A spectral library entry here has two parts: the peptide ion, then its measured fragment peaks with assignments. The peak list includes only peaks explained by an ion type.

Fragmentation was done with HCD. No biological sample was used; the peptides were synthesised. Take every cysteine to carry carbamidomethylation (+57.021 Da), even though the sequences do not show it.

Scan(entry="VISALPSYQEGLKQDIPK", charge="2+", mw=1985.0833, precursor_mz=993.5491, mz=[129.102,136.075,147.112,157.097,159.076,185.091,185.164,213.159,226.154,227.139,244.165,254.150,272.160,282.180,292.128,300.191,330.144,343.233,348.154,353.217,357.178,357.250,371.228,385.245,476.212,485.271,605.254,728.435,751.893,898.527,1502.796], intensity=[0.41,0.23,0.20,0.08,0.16,0.17,1.00,0.78,0.15,0.14,0.90,0.41,0.75,0.69,0.08,0.43,0.11,0.18,0.14,0.78,0.10,0.15,0.38,0.10,0.31,0.17,0.18,0.10,0.09,0.19,0.36], assignment=["y1-H2O","Y immonium","y1","int(PS-CO)","int(SA)","int(PS)","a2","b2","y2-H2O","y2-NH3","y2","int(ISA-H2O)","int(ISA)","b3-H2O","int(YQ)","b3","int(PSY-H2O)","a4","int(PSY)","b4-H2O","int(QDI)","y3","b4","int(ISAL)","int(PSYQ)","int(LKQD)","int(PSYQE)","y6","y13^2","y8","y13"])
Estimated probability: 99%

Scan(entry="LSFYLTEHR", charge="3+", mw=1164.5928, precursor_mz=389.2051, mz=[110.071,120.081,136.076,173.128,175.119,201.123,207.112,235.107,249.160,277.154,283.144,295.149,311.139,312.176,328.180,330.180,398.170,400.707,409.711,441.218,474.239,483.245,526.763,542.268,655.352,818.415], intensity=[0.08,0.78,0.58,0.71,0.26,0.72,0.65,0.30,0.27,0.12,0.40,0.06,0.15,0.26,0.12,0.06,0.19,0.08,0.45,0.23,0.10,0.35,0.48,1.00,0.88,0.74], assignment=["H immonium","F immonium","Y immonium","a2","y1","b2","int(SF-CO)","int(SF)","int(YL-CO)","int(YL)","int(FY-CO)","y2-NH3","int(FY)","y2","y5^2","b3-H2O","int(SFY)","y6-H2O^2","y6^2","y3","y7-H2O^2","y7^2","y8^2","y4","y5","y6"])
Estimated probability: 99%

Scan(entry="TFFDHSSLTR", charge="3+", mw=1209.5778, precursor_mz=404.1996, mz=[110.071,120.081,175.119,221.128,231.113,249.123,341.685,350.690,370.517,389.250,398.197,400.160,408.204,472.733,476.283,481.738,546.267,555.272,563.315,700.373,815.401], intensity=[0.01,0.04,0.01,0.45,0.01,0.09,0.02,0.14,0.03,0.01,0.03,0.03,0.09,0.16,0.04,1.00,0.03,0.31,0.07,0.02,0.01], assignment=["H immonium","F immonium","y1","a2","b2-H2O","b2","y6-H2O^2","y6^2","y9^3","y3","precursor-H2O^3","int(FDH)","y7^2","y8-H2O^2","y4","y8^2","y9-H2O^2","y9^2","y5","y6","y7"])
Estimated probability: 99%

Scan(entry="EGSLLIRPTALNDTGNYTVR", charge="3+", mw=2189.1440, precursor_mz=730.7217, mz=[136.076,169.060,173.128,175.119,187.071,201.123,256.092,274.103,274.186,359.193,369.176,375.234,387.188,482.261,538.299,709.362,711.353,751.453,769.462,780.890,789.405,810.410,836.941,837.440,845.946,893.478,893.974,902.488,925.435,949.548,950.523,959.032,1002.554,1010.596,1020.582,1031.060,1038.595,1133.676,1151.679,1421.707], intensity=[0.12,0.13,0.12,0.29,0.08,0.11,0.29,0.24,0.08,0.10,0.43,0.19,0.09,0.20,0.20,0.91,0.11,0.12,0.11,0.16,0.35,0.79,0.09,0.24,1.00,0.16,0.24,0.87,0.48,0.10,0.11,0.26,0.24,0.09,0.36,0.12,0.21,0.14,0.14,0.14], assignment=["Y immonium","b2-H2O","int(SL-CO)","y1","b2","int(SL)","b3-H2O","b3","y2","a4","b4-H2O","y3","b4","b5-H2O","y4","y6","y13^2","b7-H2O","b7","y14-NH3^2","y14^2","y7","y15-H2O^2","y15-NH3^2","y15^2","y16-H2O^2","y16-NH3^2","y16^2","y8","b9-H2O","b9-NH3","y17^2","y18^2","a10","b10-H2O","y19^2","b10","b11-H2O","b11","y13"])
Estimated probability: 99%

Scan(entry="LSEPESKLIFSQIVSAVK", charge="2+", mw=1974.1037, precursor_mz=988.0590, mz=[102.055,120.081,129.102,130.086,147.113,183.113,199.108,201.123,216.133,227.102,246.181,296.123,312.155,314.134,317.218,330.168,363.166,404.250,442.229,476.249,503.320,555.314,616.412,668.400,671.361,680.361,710.440,744.470,771.384,814.469,823.479,831.498,866.466,878.990,884.470,931.516,978.562,979.040,997.561,1091.649,1144.617,1204.729,1332.828,1359.728,1360.726,1645.972], intensity=[0.12,0.23,0.37,0.16,0.40,0.23,0.11,0.18,0.27,0.49,0.31,0.10,0.35,0.37,0.23,0.10,0.16,0.65,0.54,0.12,0.29,0.27,0.21,0.28,0.16,0.18,0.10,0.11,0.19,0.10,1.00,0.36,0.24,0.16,0.41,0.11,0.91,0.14,0.33,0.82,0.17,0.62,0.13,0.13,0.14,0.20], assignment=["E immonium","F immonium","y1-H2O","y1-NH3","y1","b2-H2O","int(EP-CO)","b2","int(SK)","int(EP)","y2","int(SEP-H2O)","b3-H2O","int(SEP)","y3","b3","int(FSQ)","y4","int(PESK)","int(IFSQ)","y5","int(PESKL)","y6","int(PESKLI)","b12-H2O^2","b12^2","y13^2","y7","b7","y8-NH3","y15^2","y8","b8-H2O","y16-H2O^2","b8","y17^2","y9","precursor-H2O^2","b9","y10","b10","y11","y12","b12","b12 isotope","y15"])
Estimated probability: 99%